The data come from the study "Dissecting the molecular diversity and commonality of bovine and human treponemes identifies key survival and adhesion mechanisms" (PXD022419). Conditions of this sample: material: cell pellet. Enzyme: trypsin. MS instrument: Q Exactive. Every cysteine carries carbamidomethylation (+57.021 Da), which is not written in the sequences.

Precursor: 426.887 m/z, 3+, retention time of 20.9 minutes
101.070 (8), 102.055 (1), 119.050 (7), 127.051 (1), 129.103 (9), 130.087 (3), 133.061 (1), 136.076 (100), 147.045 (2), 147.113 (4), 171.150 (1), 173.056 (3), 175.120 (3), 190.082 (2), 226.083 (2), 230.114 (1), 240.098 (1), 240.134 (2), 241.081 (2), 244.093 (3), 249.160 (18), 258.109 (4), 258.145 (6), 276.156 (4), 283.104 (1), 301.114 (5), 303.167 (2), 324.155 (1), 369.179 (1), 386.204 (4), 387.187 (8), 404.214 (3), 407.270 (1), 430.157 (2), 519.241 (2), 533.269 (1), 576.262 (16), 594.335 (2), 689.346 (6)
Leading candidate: VNENEVQYKR (90%)
Modifications: none
Molecular formula: C54H87N17O19
Intensity explained: 49%
Bonds covered: 3 of 9
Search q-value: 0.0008
Observed mass: 1277.639 Da
Annotated peaks:
136.076 → Imm-Y
101.070 → Imm-Q
244.093 → internal-NE
175.120 → y1
226.083 → internal-NE-H2O
594.335 → y4
102.055 → Imm-E
533.269 → y8++
Probably co-isolated: YLGDQEK, charge 2, m/z 426.71; its peaks: y1 147.113, y2 276.156, y3 404.214, y4 519.241, y5 576.262, y6 689.346